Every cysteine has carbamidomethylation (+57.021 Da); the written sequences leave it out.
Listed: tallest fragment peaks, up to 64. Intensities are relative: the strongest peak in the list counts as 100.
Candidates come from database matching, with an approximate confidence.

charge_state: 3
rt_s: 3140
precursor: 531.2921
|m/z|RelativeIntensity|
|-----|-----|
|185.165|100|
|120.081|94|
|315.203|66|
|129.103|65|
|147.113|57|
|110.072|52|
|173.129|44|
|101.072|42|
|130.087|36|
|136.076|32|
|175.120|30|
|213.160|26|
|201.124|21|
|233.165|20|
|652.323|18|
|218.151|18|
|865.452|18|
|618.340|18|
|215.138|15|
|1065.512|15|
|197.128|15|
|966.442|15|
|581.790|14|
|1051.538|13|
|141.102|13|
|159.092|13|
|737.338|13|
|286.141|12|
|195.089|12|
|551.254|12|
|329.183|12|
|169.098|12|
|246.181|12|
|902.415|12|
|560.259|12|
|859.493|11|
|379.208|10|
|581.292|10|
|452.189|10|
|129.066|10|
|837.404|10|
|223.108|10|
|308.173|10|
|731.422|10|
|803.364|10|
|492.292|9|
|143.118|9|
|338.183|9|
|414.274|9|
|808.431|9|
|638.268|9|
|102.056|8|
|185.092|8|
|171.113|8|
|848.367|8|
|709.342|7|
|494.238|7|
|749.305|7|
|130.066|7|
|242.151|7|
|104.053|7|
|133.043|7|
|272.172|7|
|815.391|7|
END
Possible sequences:
- LVSLQWGHQEVPAK, very high, 99%
Cleavages seen: 8 of 13
Residues the ladder does not order: L1-V2, S3-Q5, H8-E10
Peak identities: 147.113 is y(1), 218.151 is y(2), 315.203 is y(3), 414.274 is y(4), 808.431 is y(7), 865.452 is y(8), 1051.538 is y(9), 213.160 is b(2), 129.103 is y(1)-H2O, 130.087 is y(1)-NH3, 201.124 is y(2)-NH3, 581.790 is y(10)-NH3++, 581.292 is b(10)-NH3++, 185.165 is a(2), 329.183 is internal SLQ, 452.189 is internal GHQE, 494.238 is internal HQEV, 101.072 is Q immonium, 102.056 is E immonium, 110.072 is H immonium, 159.092 is W immonium

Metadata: The specimen is from Homo sapiens. Sample details: material: liver tissue; method: LC-MS/MS, Q Exactive HF. Peptide fragmentation: HCD.